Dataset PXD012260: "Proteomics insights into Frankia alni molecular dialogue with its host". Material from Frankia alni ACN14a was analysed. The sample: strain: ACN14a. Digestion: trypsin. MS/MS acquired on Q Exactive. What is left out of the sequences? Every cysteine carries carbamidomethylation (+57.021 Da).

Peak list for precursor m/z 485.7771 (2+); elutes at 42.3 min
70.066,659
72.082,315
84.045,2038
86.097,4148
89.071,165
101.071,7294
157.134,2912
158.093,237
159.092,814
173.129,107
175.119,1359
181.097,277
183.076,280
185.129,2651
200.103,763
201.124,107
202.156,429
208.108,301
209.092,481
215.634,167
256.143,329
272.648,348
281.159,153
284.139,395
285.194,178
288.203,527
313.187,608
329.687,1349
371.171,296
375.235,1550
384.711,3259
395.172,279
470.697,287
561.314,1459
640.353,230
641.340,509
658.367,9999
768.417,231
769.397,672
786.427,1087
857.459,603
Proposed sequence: LAQPWSLR, 99%
Calculated monoisotopic mass: 969.5396 Da
Precursor error: +0.0 ppm
Matched intensity: 94%
Backbone bonds with an ion: 7 of 7
Source protein: DNA gyrase subunit A (gyrA, Q0RUP1)
Measured neutral mass: 969.540 Da
Labelled peaks:
70.07 → imm(P)
84.05 → imm(Q-NH3)
86.10 → imm(L/I)
101.07 → imm(Q)
157.13 → a2
158.09 → y1-NH3
159.09 → imm(W)
173.13 → SL-CO internal
175.12 → y1
185.13 → b2
200.10 → AQ internal
201.12 → SL internal
256.14 → PW-CO internal
272.65 → y4-NH3^2+
281.16 → y4^2+
284.14 → PW internal
285.19 → a3
288.20 → y2
313.19 → b3
329.69 → y5^2+
371.17 → PWS internal
375.24 → y3
384.71 → y6-H2O^2+
561.31 → y4
640.35 → y5-H2O
641.34 → y5-NH3
658.37 → y5
768.42 → y6-H2O
769.40 → y6-NH3
786.43 → y6
857.46 → y7